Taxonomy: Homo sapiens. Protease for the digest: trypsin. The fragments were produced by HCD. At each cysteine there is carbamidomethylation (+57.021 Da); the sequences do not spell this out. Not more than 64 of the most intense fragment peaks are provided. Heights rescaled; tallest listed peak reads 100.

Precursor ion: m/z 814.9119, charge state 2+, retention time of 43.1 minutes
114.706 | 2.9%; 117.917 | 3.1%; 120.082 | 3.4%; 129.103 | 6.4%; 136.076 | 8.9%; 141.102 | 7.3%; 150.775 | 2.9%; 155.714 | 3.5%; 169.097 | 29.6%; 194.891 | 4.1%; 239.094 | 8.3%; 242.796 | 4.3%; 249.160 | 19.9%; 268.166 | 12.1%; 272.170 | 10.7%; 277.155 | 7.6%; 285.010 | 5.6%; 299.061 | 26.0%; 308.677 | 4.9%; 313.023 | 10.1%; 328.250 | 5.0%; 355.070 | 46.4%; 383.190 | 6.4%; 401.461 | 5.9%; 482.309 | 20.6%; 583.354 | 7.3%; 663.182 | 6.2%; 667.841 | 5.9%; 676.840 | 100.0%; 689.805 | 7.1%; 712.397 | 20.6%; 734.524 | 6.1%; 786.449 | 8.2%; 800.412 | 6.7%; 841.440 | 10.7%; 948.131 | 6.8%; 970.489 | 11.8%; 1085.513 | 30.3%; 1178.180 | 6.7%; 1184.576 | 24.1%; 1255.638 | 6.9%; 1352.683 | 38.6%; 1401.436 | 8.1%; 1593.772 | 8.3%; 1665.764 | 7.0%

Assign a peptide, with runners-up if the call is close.
LYPAVDEQ[Deamidated]ETPLPR (0.99)

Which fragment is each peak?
{"136.076": "immonium Y", "141.102": "int PA-CO", "169.097": "int PA", "249.160": "a2", "268.166": "int PAV", "272.170": "y2", "277.155": "b2", "482.309": "y4", "583.354": "y5", "667.841": "y12-H2O^2", "676.840": "y12^2", "712.397": "y6", "841.440": "y7", "970.489": "y8", "1085.513": "y9", "1184.576": "y10", "1255.638": "y11", "1352.683": "y12"}